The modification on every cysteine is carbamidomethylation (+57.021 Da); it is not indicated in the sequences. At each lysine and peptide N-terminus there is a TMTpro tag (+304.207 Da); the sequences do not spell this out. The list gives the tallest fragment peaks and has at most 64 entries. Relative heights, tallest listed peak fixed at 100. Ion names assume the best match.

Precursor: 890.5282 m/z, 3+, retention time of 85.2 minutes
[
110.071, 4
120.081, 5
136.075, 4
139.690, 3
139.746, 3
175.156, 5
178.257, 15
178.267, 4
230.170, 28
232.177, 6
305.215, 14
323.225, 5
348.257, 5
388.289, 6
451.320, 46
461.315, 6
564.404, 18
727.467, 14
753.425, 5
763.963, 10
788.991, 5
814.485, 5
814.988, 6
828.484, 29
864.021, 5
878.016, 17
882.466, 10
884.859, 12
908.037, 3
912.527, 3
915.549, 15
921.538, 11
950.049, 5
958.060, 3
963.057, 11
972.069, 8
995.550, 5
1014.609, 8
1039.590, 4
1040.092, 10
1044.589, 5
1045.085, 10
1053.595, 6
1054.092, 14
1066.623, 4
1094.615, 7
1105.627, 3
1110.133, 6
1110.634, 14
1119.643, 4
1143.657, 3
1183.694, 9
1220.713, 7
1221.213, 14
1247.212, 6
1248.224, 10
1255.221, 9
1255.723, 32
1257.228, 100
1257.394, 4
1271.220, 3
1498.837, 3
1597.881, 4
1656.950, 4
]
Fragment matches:
- 451.320: y1
- 564.404: y2
- 727.467: y3
- 915.549: y5
- 1014.609: y6
- 1143.657: y7
- 461.315: b1
- 753.425: b3
- 882.466: b4
- 995.550: b5
- 1094.615: b6
- 763.963: b7++
- 828.484: b8++
- 878.016: b9++
- 921.538: b10++
- 972.069: b11++
- 1053.595: b12++
- 1110.133: b13++
- 912.527: b10-H2O++
- 963.057: b11-H2O++
- 1044.589: b12-H2O++
- 1045.085: b12-NH3++
- 1066.623: a6
- 884.859: prec-NH3+++
- 136.075: imm(Y)
- 305.215: whole tag
- 1054.092: b12++ isotope
- 1110.634: b13++ isotope
Peptide: RYEEIVKEVSTYIK
Confidence: confident
Other contenders: none
Modified residues: only the fixed ones
Elemental formula: C104[13C]21H204N22[15N]6O34
Precursor mass error: +0.2 ppm
Share of listed intensity explained: 48%
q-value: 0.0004
Protein's organism: Mus musculus
Measured neutral mass: 2668.563 Da
Order not fixed by the main ion series: Y2-E3

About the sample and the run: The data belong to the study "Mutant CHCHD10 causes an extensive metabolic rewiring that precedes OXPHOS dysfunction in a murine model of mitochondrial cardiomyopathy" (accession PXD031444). Organism of origin: Mus musculus. Sample conditions: material: heart. The peptides come from proteins digested with trypsin. Data were collected with HCD fragmentation on Orbitrap Fusion Lumos.